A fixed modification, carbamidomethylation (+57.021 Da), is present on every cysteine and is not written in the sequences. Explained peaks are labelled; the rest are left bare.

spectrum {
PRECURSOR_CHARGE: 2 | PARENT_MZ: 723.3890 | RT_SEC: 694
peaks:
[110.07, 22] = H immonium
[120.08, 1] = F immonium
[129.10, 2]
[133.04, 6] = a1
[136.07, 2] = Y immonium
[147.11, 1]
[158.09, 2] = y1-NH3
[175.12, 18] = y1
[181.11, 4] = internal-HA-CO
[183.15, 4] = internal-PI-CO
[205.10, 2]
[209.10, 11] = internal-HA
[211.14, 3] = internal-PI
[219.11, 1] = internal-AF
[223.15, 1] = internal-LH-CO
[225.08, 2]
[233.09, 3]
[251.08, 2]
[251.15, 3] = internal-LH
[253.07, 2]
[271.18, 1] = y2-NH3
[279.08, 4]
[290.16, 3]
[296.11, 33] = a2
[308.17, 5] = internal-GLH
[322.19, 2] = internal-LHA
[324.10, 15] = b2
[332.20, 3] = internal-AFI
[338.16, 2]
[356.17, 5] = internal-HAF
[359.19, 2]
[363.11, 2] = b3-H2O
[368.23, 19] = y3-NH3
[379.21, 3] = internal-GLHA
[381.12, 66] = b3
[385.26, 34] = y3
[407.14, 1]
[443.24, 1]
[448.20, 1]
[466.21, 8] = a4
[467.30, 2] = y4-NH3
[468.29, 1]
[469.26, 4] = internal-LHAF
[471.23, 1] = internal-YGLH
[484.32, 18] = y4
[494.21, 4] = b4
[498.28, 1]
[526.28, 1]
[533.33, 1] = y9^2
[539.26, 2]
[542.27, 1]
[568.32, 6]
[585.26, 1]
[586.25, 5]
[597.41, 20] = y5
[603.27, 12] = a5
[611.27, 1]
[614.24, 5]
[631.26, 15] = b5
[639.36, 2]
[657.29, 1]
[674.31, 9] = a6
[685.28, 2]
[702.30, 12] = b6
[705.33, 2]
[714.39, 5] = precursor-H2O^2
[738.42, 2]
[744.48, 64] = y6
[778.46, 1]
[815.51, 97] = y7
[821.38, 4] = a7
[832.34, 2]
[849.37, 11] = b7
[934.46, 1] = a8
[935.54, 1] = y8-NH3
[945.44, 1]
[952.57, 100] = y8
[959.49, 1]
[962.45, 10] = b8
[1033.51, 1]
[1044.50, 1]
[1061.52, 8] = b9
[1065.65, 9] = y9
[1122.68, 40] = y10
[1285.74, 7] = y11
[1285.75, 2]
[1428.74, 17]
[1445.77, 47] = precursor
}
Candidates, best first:
- CYGLHAFIVPIR (0.99)
Modified residues: only the fixed ones; Molecular formula: C68H104N18O15S; Error: -1.0 ppm; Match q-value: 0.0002; Order taken from the database: P10-I11

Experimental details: Recorded for this sample: material: cells. Digestion protease: trypsin. Mass spectrometer: Orbitrap Fusion Lumos.